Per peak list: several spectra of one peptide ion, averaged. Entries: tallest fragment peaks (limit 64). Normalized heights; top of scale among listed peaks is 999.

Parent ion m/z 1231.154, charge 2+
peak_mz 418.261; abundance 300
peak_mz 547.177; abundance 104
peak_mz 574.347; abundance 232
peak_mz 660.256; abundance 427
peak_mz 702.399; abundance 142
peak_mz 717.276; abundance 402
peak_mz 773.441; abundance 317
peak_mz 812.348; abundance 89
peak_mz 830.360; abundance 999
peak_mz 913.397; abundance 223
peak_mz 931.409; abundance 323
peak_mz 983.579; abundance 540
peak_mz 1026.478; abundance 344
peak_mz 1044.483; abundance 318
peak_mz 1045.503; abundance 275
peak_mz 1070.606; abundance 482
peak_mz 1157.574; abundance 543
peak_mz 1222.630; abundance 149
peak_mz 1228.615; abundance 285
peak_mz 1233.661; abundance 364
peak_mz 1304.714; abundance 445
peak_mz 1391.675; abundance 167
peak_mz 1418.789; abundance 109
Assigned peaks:
m/z 418.261: y4
m/z 574.347: y6 +GV
m/z 702.399: y7 +Q
m/z 773.441: y8 +A
m/z 983.579: y10 +PI
m/z 1070.606: y11 +S
m/z 1233.661: y12 +Y
m/z 1304.714: y13 +A
m/z 547.177: b5
m/z 660.256: b6 +L
m/z 717.276: b7 +G
m/z 830.360: b8 +I
m/z 931.409: b9 +T
m/z 1044.483: b10 +L
m/z 1157.574: b11 +I
m/z 1228.615: b12 +A
m/z 1391.675: b13 +Y
m/z 812.348: b8-H2O
m/z 913.397: b9-H2O
m/z 1026.478: b10-H2O
m/z 1222.630: p-NH3 2+
m/z 1045.503: b10 13C
Best match: AAC[Carbamidomethyl]DELGITLIAYSPIAQGVLTGK
Conf.: very high, 99%
Competing matches: nothing close
Mods: carbamidomethylation on C3; Calculated monoisotopic mass: 2460.2934 Da; Bonds covered: 14 of 23; Order not shown by the fragments: A1-E5, P15-I16, G19-V20, L21-K24

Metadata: The sample was prepared from Zea mays. Fragmented using CID.